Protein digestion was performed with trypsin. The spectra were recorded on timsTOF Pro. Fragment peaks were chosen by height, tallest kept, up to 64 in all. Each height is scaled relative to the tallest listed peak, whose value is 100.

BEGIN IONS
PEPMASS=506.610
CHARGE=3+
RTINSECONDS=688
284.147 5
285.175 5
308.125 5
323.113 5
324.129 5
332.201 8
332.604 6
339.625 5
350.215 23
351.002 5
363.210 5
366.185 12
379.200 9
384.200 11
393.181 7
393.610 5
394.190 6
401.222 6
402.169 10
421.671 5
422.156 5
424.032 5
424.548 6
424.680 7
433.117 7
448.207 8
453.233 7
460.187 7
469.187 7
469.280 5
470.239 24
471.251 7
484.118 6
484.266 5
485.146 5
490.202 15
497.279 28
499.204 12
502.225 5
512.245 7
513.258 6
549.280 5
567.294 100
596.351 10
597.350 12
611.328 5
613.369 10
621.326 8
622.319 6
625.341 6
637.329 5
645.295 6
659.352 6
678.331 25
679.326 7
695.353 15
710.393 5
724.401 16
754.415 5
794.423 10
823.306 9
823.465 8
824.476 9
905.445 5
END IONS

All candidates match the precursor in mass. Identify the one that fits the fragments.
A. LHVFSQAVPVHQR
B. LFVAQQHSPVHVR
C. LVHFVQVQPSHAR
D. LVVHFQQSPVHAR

Pick C, LVHFVQVQPSHAR.

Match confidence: firm
Assignments:
- 567.29: y5
- 497.28: b4
- 678.33: y6-NH3
- 470.24: y4
- 350.22: b3
- 724.40: b6
- 695.35: y6
- 366.19: y3-NH3
- 384.20: internal-VHF
- 794.42: y7
- 596.35: b5
- 332.20: b3-H2O
- 823.47: b7
- 393.18: internal-PSHA
- 453.23: y8-NH3++
- 549.28: y5-H2O
- 284.15: y5++
- 905.45: y8-NH3